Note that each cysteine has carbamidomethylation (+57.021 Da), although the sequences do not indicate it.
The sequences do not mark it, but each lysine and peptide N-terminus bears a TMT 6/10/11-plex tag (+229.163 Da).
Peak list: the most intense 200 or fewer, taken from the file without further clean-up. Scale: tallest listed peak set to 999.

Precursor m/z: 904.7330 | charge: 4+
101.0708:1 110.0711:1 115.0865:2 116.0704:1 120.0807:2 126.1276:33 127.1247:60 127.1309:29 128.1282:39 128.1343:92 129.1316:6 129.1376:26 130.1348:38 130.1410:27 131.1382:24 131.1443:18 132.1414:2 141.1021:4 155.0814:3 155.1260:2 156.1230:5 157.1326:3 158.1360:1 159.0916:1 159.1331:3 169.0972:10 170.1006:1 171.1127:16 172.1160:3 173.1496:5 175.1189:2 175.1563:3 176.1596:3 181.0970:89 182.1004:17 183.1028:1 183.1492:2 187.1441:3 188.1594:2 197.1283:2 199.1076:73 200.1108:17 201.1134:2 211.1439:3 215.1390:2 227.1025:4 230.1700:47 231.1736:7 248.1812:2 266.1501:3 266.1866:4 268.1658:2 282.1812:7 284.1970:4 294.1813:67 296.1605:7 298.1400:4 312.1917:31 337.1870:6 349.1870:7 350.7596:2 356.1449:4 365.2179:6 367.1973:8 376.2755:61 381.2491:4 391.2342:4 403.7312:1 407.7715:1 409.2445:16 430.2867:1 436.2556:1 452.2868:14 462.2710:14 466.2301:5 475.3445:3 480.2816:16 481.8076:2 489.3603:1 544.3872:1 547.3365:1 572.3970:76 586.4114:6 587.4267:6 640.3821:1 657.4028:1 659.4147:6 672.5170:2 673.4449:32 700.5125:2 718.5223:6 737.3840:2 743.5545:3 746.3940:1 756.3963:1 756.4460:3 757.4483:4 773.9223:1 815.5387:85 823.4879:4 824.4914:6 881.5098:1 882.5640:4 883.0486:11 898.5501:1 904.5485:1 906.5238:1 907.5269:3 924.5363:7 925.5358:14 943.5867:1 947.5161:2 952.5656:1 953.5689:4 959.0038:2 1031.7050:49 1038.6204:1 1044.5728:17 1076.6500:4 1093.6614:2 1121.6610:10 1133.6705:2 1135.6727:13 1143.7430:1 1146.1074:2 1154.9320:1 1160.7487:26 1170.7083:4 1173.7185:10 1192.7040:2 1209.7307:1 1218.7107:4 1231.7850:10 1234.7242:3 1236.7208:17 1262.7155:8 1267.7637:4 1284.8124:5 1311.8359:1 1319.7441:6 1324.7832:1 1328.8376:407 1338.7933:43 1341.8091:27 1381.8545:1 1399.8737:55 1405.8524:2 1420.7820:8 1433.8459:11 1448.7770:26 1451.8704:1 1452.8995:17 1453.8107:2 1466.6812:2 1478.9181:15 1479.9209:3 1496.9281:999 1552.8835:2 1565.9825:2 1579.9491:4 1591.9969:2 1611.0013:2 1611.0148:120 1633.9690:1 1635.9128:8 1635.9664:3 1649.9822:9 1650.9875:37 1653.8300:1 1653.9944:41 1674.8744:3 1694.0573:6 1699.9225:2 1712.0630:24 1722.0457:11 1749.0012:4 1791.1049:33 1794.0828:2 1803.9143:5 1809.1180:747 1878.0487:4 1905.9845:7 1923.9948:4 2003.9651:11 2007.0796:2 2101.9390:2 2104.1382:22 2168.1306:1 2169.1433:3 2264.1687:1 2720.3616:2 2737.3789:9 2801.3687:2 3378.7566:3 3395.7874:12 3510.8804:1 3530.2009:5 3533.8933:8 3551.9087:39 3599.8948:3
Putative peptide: KLN[Deamidated]FNGEGEPEELM[Oxidation]VDNWRPAQPLK
Reliability: very low, 35%
Also possible: KLN[Deamidated]FNGEGEP[Oxidation]EELMVDNWRPAQPLK (very low, 15%)
These differ only in where the modification sits.
Assignments for the first candidate: 101.07 -> immonium Q, 120.08 -> immonium F, 126.13 -> reporter ion, 127.12 -> reporter ion, 127.13 -> reporter ion, 128.13 -> reporter ion, 128.13 -> reporter ion, 129.13 -> reporter ion, 129.14 -> reporter ion, 130.13 -> reporter ion, 130.14 -> reporter ion, 131.14 -> reporter ion, 131.14 -> reporter ion, 132.14 -> reporter ion isotope, 159.09 -> immonium W, 230.17 -> tag ion, 231.17 -> tag ion isotope, 350.76 -> b2++, 376.28 -> y1, 481.81 -> b4++, 489.36 -> y2, 586.41 -> y3, 587.43 -> b1, 672.52 -> a2, 700.51 -> b2, 815.54 -> b3, 882.56 -> y6, 959.00 -> b13++, 1076.65 -> b5, 1133.67 -> b6, 1234.72 -> a7, 1262.72 -> b7, 1319.74 -> b8, 1338.79 -> y9, 1420.78 -> a9, 1448.78 -> b9, 1453.81 -> y10, 1552.88 -> y11, 1635.91 -> y12-CH4SO, 1674.87 -> b11, 1699.92 -> y12, 1749.00 -> y13-CH4SO, 1803.91 -> b12, 1878.05 -> y14-CH4SO, 1923.99 -> y14-H2O, 2007.08 -> y15-CH4SO, 2104.14 -> y16-CH4SO, 2168.13 -> y16, 2169.14 -> y16 isotope, 2737.38 -> y22-CH4SO, 2801.37 -> y22

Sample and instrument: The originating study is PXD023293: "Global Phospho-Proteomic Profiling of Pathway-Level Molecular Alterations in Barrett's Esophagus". Organism(s): Homo sapiens. Experimental condition: material: esophageal biopsy; multiplexed: Barrett's esophagus, paired adjacent normal and non-Barrett's control biopsies. Digested with trypsin. Instrument | Q Exactive HF-X. Where isotope peaks gave a fragment's charge, it was converted to its singly charged m/z.